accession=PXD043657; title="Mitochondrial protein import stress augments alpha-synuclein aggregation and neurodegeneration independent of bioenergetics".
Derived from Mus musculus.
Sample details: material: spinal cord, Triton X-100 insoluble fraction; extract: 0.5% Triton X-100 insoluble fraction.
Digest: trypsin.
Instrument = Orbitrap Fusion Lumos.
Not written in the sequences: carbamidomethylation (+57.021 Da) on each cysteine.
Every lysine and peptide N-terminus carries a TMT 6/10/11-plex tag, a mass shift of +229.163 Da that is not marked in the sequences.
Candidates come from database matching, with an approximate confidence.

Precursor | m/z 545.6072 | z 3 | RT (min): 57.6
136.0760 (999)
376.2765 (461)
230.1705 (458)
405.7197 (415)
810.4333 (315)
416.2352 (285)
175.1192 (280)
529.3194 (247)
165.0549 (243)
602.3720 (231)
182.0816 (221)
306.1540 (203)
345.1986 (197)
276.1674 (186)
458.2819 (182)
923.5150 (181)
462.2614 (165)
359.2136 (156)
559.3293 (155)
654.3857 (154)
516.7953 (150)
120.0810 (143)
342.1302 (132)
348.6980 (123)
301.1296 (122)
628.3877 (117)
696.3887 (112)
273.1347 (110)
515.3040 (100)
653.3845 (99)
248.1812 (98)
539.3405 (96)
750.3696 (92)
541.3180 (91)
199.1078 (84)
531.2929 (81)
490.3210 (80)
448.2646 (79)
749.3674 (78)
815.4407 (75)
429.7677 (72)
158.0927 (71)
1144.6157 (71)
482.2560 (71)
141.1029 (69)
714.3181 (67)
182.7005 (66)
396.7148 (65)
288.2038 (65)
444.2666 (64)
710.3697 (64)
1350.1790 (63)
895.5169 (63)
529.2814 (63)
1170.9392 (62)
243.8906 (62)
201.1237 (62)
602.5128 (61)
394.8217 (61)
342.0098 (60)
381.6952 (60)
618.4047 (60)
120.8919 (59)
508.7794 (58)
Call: EVTHNIHYETY (99%)
Chemical formula: C71[13C]4H108N17[15N]O23; Error: +3.6 ppm; Matched intensity: 40%; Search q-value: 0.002; Termini: one end was not made by the enzyme; Order not fixed by the main ion series: H7-T10
Peak identities: y1 at 182.08, b1 at 359.21, b2 at 458.28, b3 at 559.33, b4 at 696.39, b4++ at 348.70, b5 at 810.43, b5++ at 405.72, b6 at 923.52, b6++ at 462.26, b3-H2O at 541.32, b5-H2O++ at 396.71, a6 at 895.52, imm Y at 136.08, intact tag at 230.17